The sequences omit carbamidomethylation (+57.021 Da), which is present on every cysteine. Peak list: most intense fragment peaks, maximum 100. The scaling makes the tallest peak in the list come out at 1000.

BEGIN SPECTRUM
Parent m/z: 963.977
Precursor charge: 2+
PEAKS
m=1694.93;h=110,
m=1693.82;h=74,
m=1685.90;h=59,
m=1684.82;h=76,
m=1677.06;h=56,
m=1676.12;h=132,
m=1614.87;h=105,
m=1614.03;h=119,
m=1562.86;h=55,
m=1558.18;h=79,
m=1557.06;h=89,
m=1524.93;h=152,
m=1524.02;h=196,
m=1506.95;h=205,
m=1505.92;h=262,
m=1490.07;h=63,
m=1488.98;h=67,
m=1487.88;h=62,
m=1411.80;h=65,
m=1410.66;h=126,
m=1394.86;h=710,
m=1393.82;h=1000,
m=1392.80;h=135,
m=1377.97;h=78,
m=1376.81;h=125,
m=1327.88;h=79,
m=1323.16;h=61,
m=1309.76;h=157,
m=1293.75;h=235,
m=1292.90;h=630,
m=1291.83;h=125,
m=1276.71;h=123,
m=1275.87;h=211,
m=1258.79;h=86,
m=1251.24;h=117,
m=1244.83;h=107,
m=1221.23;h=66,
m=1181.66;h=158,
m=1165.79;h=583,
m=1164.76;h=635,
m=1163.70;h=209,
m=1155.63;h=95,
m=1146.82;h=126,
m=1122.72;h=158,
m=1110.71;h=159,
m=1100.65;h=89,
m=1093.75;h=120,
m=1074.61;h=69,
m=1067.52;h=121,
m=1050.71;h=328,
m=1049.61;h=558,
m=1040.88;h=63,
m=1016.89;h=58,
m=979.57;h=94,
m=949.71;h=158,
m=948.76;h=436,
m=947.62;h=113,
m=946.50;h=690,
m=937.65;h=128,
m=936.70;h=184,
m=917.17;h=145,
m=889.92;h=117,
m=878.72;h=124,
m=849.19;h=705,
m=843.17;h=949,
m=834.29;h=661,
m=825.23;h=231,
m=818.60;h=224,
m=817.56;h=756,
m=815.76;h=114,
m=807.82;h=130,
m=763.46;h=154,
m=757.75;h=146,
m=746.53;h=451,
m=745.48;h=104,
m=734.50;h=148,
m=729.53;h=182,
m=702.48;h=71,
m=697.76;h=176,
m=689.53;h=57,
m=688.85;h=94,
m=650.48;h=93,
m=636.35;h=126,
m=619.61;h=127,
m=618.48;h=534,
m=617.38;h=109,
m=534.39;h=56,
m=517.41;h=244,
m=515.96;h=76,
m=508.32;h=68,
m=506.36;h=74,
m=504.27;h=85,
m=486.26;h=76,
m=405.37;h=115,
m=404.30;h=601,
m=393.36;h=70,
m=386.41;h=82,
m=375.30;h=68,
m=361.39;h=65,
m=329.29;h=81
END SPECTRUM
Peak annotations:
404.30  y(4)
517.41  y(5) +I
618.48  y(6) +T
746.53  y(7) +Q
817.56  y(8) +A
948.76  y(9) +M
1049.61  y(10) +T
1164.76  y(11) +D
1292.90  y(12) +Q
1393.82  y(13) +T
1684.82  y(16) +AGY
843.17  y(16)^2+
534.39  b(5)
763.46  b(7) +TQ
979.57  b(9) +DT
1110.71  b(10) +M
1181.66  b(11) +A
1309.76  b(12) +Q
1410.66  b(13) +T
1693.82  b(16) +IGL
329.29  y(3)-H2O
386.41  y(4)-H2O
729.53  y(7)-NH3
617.38  b(6)-H2O
745.48  b(7)-H2O
1562.86  b(15)-H2O
506.36  a(5)
405.37  y(4) isotope
619.61  y(6) isotope
818.60  y(8) isotope
949.71  y(9) isotope
1050.71  y(10) isotope
1165.79  y(11) isotope
1293.75  y(12) isotope
1394.86  y(13) isotope
1411.80  b(13) isotope
1685.90  y(16) isotope
Peptide: IEAGYTQDTMAQTIGLSK - 0.99
Mods: none
Chemical formula: C82H135N21O30S
Explained intensity: 56%
Protein's organism: Staphylococcus aureus
Residues the ladder does not order: I1-E2, A3-Y5, G15-L16, S17-K18

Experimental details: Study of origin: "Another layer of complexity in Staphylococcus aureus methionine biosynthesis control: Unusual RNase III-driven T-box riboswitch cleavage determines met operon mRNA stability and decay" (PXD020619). Species of origin: Staphylococcus aureus subsp. aureus str. Newman. Sample details: strain: Newman; material: cells; medium: chemically defined medium without methionine; treatment: methionine addition after methionine deprivation; dose: 10 mM methionine. The proteins were cleaved with trypsin. Low-resolution MS/MS; allow 0.5 m/z on fragment masses.